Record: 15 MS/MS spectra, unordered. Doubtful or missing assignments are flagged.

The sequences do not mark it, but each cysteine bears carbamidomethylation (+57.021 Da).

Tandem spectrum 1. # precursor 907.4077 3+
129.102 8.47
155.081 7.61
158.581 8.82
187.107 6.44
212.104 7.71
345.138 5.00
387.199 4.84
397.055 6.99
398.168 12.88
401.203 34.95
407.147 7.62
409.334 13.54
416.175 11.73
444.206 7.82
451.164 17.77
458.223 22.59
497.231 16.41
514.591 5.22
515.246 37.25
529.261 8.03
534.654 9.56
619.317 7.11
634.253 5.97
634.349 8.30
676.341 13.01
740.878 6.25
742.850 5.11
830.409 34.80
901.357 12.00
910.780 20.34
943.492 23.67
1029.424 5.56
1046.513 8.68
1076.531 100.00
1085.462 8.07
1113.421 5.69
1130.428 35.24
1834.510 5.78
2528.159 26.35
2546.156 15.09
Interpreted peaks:
mz,ion
401.203,y4
458.223,y5 +G
529.261,y6 +A
1076.531,y13
187.107,b2 +VS
444.206,b5 +ADA
515.246,b6 +A
497.231,b6-H2O
212.104,internal GPG
345.138,internal SADA
Peptide call: VSADAAPDCPETSNQTPPGPGAAAGPGID
Est. probability: 90%
Intensity explained: 40%; Neutral mass: 2719.201 Da

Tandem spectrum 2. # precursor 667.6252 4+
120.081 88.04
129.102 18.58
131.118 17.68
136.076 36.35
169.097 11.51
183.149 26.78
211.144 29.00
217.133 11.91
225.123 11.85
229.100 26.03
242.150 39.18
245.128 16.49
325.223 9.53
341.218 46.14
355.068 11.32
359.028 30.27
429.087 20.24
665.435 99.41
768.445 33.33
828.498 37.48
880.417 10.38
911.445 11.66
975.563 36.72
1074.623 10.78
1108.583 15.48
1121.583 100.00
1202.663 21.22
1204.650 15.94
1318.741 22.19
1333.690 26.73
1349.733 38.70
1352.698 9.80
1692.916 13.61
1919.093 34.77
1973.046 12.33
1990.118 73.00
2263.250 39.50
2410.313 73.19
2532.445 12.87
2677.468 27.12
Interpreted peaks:
mz,ion
341.218,y3 +PPK
665.435,y6 +PVK
828.498,y7 +Y
975.563,y8 +F
1074.623,y9 +V
1318.741,y11 +PF
242.150,b2 +IQ
1202.663,b11
1349.733,b12 +F
1692.916,b15 +PFV
129.102,y1-H2O
225.123,b2-NH3
217.133,internal FP-CO
245.128,internal FP
325.223,internal PVK
120.081,imm(F)
136.076,imm(Y)
Peptide call: IQIQNQIHGAVFPFVFYPVKPPK
Est. probability: 90%
Intensity explained: 45%; Neutral mass: 2666.472 Da

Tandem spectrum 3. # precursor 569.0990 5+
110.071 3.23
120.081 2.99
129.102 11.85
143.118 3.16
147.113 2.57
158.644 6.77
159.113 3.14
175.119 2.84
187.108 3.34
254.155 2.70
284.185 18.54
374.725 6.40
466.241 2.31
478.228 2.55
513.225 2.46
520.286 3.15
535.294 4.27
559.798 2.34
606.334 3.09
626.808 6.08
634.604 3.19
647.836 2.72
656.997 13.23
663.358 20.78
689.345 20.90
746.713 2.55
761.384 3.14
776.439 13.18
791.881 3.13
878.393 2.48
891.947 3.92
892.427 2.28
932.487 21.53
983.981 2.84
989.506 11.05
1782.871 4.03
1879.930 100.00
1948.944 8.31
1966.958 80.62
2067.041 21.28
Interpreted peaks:
mz,ion
147.113,y1 +K
478.228,y4 +EAM
626.808,y11(2+)
791.881,y14(2+) +KSD
1782.871,y16 +SL
891.947,y16(2+)
1879.930,y17 +P
1966.958,y18 +S
983.981,y18(2+)
689.345,y19(3+) +V
535.294,b5
606.334,b6 +A
663.358,b7 +G
776.439,b8 +L
129.102,y1-H2O
1948.944,y18-H2O
159.113,internal VS-CO
187.108,internal VS
110.071,imm(H)
Peptide call: LNHVAAGLVSPSLKSDTSSKEIEEAMK
Est. probability: 90%
Intensity explained: 68%; Neutral mass: 2840.459 Da

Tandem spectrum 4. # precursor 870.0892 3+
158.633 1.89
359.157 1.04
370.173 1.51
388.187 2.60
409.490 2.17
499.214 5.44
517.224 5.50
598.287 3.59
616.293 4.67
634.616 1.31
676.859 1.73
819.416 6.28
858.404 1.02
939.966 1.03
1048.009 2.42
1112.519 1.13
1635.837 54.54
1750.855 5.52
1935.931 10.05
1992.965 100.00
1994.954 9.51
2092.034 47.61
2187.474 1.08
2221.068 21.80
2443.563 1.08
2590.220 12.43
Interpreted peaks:
mz,ion
676.859,y12(2+)
1635.837,y15 +PGE
1750.855,y16 +D
939.966,y17(2+) +Q
1935.931,y18 +G
1992.965,y19 +G
2092.034,y20 +V
2221.068,y21 +E
388.187,b4
517.224,b5 +E
616.293,b6 +V
858.404,b9 +GGQ
370.173,b4-H2O
499.214,b5-H2O
598.287,b6-H2O
359.157,internal TQE
Peptide call: TGTQEVGGQDPGEAVQPCRQPLGAR
Est. probability: 90%
Intensity explained: 87%; Neutral mass: 2607.246 Da

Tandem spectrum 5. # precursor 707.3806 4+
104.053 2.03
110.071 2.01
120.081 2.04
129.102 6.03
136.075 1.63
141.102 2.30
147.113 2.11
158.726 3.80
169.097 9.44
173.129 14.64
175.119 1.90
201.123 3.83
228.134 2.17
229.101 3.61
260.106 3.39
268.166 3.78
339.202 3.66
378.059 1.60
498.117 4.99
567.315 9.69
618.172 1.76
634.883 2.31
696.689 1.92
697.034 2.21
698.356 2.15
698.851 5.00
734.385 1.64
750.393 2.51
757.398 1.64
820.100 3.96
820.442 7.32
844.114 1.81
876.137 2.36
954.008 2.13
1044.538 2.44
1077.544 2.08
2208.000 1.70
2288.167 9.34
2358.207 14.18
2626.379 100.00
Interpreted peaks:
mz,ion
147.113,y1 +K
567.315,y5
1044.538,y20(2+)
696.689,y20(3+)
734.385,y21(3+) +L
2288.167,y22 +S
820.100,y24(3+) +VA
2626.379,y26 +PA
876.137,y26(3+)
201.123,b2 +SL
129.102,y1-H2O
173.129,a2
141.102,internal PA-CO
169.097,internal PA
268.166,internal PAV
339.202,internal PAVA
110.071,imm(H)
Peptide call: SLPAVASLGSSLSHSQSLSSHLLPPPEK
Est. probability: 90%
Intensity explained: 71%; Neutral mass: 2825.493 Da

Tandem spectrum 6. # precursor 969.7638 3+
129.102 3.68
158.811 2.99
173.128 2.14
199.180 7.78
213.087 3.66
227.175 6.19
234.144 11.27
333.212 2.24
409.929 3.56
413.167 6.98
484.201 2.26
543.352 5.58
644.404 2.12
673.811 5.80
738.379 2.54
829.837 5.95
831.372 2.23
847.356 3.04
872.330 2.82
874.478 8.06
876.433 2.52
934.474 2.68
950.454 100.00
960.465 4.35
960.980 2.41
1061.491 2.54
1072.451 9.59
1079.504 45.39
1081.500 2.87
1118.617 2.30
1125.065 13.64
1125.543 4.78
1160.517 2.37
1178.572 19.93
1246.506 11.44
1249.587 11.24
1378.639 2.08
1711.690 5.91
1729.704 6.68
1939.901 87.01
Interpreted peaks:
mz,ion
738.379,y6
950.454,y8 +PD
1079.504,y9 +E
1178.572,y10 +V
1249.587,y11 +A
1378.639,y12 +E
831.372,y15(2+) +PDA
872.330,b7
1072.451,b9 +SL
1246.506,b11 +SS
829.837,b15(2+)
1729.704,b16 +A
1061.491,y9-H2O
1711.690,b16-H2O
213.087,internal PD
413.167,internal PDAE
484.201,internal PDAEA
Peptide call: EHNSM(+15.99)WASLSSPDAEAVEPDFSSIER
Est. probability: 90%
Intensity explained: 56%; Neutral mass: 2906.270 Da

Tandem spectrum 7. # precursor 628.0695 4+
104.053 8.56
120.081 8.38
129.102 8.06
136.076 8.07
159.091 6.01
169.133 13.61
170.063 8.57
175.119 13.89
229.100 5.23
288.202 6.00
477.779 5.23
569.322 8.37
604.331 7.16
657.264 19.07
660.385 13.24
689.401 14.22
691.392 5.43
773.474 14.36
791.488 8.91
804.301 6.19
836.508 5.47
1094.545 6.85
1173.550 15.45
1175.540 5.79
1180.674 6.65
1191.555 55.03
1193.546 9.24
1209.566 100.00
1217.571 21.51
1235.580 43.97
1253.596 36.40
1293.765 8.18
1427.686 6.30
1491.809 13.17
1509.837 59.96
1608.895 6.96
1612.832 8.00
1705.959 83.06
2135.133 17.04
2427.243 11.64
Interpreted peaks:
mz,ion
175.119,y1 +R
288.202,y2 +L
836.508,y7
1180.674,y10 +TDK
1293.765,y11 +L
1509.837,y13 +SE
1608.895,y14 +V
1705.959,y15 +P
569.322,y15(3+)
2135.133,y19
657.264,b6
804.301,b7 +M(+15.99)
1491.809,y13-H2O
104.053,imm(M)
Peptide call: QDMPNAM(+15.99)PVSELTDKLGLQHLR
Est. probability: 80%
Next best: QDM(+15.99)PNAMPVSELTDKLGLQHLR (confidence 5%)
Localization is not certain.
Neutral mass: 2508.249 Da

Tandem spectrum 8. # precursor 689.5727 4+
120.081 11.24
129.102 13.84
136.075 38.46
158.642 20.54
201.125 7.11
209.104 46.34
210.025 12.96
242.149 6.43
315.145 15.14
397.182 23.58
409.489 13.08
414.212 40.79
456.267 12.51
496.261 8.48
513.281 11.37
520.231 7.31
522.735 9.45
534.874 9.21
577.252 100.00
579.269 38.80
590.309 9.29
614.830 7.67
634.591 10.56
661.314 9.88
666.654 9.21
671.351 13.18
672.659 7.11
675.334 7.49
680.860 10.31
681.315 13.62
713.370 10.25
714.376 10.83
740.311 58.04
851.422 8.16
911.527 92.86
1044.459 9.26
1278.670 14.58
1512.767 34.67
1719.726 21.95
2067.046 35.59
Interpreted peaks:
mz,ion
520.231,y4
577.252,y5 +G
740.311,y6 +Y
209.104,b2 +AH
590.309,b11(2+)
1278.670,b12 +V
713.370,b13(2+) +F
1512.767,b14 +S
672.659,b19(3+)
201.125,internal SL
120.081,imm(F)
136.075,imm(Y)
Peptide call: AHSLVLTDREGVFSMGNNSYGQCGR
Est. probability: 90%
Intensity explained: 41%; Neutral mass: 2754.262 Da

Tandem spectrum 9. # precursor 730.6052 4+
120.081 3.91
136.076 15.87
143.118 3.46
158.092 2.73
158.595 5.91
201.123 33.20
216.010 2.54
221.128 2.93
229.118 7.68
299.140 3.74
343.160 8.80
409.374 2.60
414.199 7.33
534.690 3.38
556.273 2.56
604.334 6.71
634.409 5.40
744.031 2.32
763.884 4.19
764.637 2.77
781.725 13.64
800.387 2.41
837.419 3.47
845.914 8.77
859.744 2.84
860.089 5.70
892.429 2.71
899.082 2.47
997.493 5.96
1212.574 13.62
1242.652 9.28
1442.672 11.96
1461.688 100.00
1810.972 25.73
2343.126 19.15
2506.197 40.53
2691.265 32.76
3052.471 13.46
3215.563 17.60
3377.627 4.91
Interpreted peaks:
mz,ion
1242.652,y10
1810.972,y15
604.334,y15(3+)
2343.126,y19
781.725,y19(3+)
2506.197,y20 +Y
859.744,y21(3+) +A
2691.265,y22 +N
229.118,b2 +DI
343.160,b3 +N
414.199,b4 +A
158.092,y1-NH3
201.123,a2
120.081,imm(F)
136.076,imm(Y)
Peptide call: DINAYNCEEPTEKLPFPIIDDRNR
Est. probability: 90%
Intensity explained: 49%; Neutral mass: 2918.392 Da

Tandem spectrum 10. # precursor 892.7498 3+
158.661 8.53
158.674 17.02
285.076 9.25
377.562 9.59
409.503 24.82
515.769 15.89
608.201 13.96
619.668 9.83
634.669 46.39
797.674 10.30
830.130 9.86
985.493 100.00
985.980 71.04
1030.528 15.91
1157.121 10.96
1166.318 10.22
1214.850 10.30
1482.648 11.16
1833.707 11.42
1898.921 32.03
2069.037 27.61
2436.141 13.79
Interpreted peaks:
mz,ion
1030.528,y11
515.769,y11(2+)
1898.921,y20
985.493,y21(2+) +A
2069.037,y22 +V
608.201,b5
Peptide call: (+42.01)-MESM(+15.99)AVATDGGERPGVPAGSGLSASQR
Est. probability: 35%
Next best: (+42.01)-M(+15.99)ESMAVATDGGERPGVPAGSGLSASQR (confidence 25%)
Localization is not certain.
Neutral mass: 2675.228 Da

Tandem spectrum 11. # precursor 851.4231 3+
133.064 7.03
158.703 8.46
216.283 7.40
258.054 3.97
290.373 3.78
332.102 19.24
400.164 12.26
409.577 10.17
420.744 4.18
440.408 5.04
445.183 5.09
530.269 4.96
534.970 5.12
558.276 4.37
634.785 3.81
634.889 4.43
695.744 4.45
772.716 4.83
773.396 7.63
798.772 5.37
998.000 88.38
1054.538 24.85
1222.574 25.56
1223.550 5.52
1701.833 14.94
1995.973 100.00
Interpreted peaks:
mz,ion
1222.574,y11
998.000,y18(2+)
1054.538,y19(2+) +L
332.102,b3 +CNG
445.183,b4 +L
558.276,b5 +L
258.054,b2-NH3
Peptide call: CNGLLPVWGPHVPESAFATCLAR
Est. probability: 60%
Neutral mass: 2551.247 Da

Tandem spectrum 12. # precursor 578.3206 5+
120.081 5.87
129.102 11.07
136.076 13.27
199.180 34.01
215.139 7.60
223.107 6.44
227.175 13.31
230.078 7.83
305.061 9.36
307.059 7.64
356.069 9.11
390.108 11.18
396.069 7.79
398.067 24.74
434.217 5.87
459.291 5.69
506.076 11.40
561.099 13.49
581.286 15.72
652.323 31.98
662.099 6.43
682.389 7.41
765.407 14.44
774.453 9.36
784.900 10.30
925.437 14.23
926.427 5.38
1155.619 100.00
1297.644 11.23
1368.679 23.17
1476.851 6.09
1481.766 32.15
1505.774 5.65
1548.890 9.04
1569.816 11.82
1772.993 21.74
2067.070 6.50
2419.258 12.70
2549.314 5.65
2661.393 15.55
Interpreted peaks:
mz,ion
459.291,y4
682.389,y12(2+)
1476.851,y13 +L
774.453,y14(2+) +A
1772.993,y16 +PQ
2419.258,y21
2661.393,y23 +LE
227.175,b2 +LI
129.102,y1-H2O
199.180,a2
Peptide call: LILEQM(+15.99)QKDPQALSEHLKNPVIAQK
Est. probability: 90%
Intensity explained: 24%; Neutral mass: 2886.567 Da

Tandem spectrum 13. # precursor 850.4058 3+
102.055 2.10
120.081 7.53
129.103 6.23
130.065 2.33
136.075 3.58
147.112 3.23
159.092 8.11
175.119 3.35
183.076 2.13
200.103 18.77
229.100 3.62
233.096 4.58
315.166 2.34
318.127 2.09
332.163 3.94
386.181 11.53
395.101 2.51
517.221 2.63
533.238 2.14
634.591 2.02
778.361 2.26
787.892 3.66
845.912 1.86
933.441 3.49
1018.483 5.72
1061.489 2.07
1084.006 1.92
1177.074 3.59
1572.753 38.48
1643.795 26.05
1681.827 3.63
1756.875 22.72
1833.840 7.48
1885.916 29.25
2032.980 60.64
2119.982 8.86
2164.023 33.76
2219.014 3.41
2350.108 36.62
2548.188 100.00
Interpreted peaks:
mz,ion
175.119,y1 +R
1572.753,y14
1643.795,y15 +A
1756.875,y16 +L
1885.916,y17 +E
2032.980,y18 +F
2164.023,y19 +M
2350.108,y20 +W
200.103,b2 +AQ
386.181,b3 +W
517.221,b4 +M
778.361,y14-NH3(2+)
183.076,b2-NH3
315.166,internal SNL
318.127,internal WM
102.055,imm(E)
120.081,imm(F)
159.092,imm(W)
Peptide call: AQWMFELAPGVSSSNLENRPCR
Est. probability: 90%
Intensity explained: 63%; Neutral mass: 2548.196 Da

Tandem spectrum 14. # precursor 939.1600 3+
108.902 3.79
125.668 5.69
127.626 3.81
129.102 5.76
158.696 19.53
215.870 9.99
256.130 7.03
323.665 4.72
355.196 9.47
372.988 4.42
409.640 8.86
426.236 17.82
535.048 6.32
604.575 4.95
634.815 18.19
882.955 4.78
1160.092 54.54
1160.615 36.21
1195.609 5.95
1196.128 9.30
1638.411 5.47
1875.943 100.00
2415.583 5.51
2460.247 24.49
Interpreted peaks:
mz,ion
1160.092,y25(2+)
1195.609,y26(2+) +A
256.130,b3 +(+42.01)-AAA
355.196,b4 +V
426.236,b5 +A
Peptide call: (+42.01)-AAAVAAPLAAGGEEAAATTSVPGSPGLPGRR
Est. probability: 60%
Neutral mass: 2814.458 Da

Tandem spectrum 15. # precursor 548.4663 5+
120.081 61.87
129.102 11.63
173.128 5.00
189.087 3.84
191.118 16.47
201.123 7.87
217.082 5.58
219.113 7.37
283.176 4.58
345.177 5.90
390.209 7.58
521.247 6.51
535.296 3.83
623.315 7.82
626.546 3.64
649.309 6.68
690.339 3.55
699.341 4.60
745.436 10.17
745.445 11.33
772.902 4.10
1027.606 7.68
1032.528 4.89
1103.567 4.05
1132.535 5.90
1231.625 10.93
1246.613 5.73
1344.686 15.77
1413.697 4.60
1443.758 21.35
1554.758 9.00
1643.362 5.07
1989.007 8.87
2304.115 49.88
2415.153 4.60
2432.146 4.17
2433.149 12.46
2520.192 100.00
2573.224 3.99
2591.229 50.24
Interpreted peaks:
mz,ion
535.296,y4
745.436,y6 +PL
1027.606,y9 +PGK
1989.007,y16
2304.115,y19 +AED
2433.149,y20 +E
2520.192,y21 +S
2591.229,y22 +A
219.113,b2 +FA
2415.153,y20-H2O
2573.224,y22-H2O
191.118,a2
189.087,internal SE-CO
217.082,internal SE
283.176,internal PGK
120.081,imm(F)
Peptide call: FASEAEDKIREDCCPGKPLNVFR
Est. probability: 90%
Intensity explained: 66%; Neutral mass: 2737.295 Da

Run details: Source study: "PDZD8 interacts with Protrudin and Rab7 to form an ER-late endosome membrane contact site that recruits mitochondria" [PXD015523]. Species sampled: Homo sapiens. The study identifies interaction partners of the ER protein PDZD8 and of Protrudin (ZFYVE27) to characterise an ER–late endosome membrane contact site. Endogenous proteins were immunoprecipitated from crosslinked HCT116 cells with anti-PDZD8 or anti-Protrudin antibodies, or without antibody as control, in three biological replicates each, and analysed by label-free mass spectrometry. DSP-crosslinked HCT116 lysates; antibody pull-down on protein G magnetic beads, on-column trypsin digestion, C18 StageTips; 50 cm PepMap column, 140 min gradient, Q Exactive Plus, data-dependent top-10 HCD; MaxQuant/Andromeda peak lists. The digesting enzyme was trypsin. Acquired on Q Exactive Plus. The peak lists were processed by MaxQuant, which moves fragments of known charge to their 1+ m/z.